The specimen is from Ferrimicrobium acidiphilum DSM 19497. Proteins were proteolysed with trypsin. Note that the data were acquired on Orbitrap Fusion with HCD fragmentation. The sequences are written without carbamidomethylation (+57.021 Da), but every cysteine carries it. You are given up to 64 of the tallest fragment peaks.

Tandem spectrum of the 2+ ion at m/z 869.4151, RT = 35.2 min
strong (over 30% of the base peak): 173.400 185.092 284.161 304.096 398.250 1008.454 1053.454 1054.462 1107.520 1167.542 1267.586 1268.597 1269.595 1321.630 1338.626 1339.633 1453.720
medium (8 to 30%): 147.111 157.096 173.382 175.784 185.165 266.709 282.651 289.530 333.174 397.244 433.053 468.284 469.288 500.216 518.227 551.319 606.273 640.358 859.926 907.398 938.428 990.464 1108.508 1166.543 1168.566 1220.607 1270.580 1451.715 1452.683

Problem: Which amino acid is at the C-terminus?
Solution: K, lysine.

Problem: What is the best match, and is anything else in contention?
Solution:
- GMDITIVTTAESDAQ[Deamidated]GK	0.95

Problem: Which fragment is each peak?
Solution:
- y11, 1107.520
- y10, 1008.454
- y13, 1321.630
- b3, 304.096
- y9, 907.398
- y12, 1220.607
- y3, 333.174
- b5, 518.227
- b5-H2O, 500.216
- y6, 606.273
- y1, 147.111

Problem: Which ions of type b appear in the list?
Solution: b3 and b5.

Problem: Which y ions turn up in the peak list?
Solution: y1, y3, y6, y9, y10, y11, y12 and y13.

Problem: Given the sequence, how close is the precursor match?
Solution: Error in ppm: +1.0 (calculated m/z 869.4142).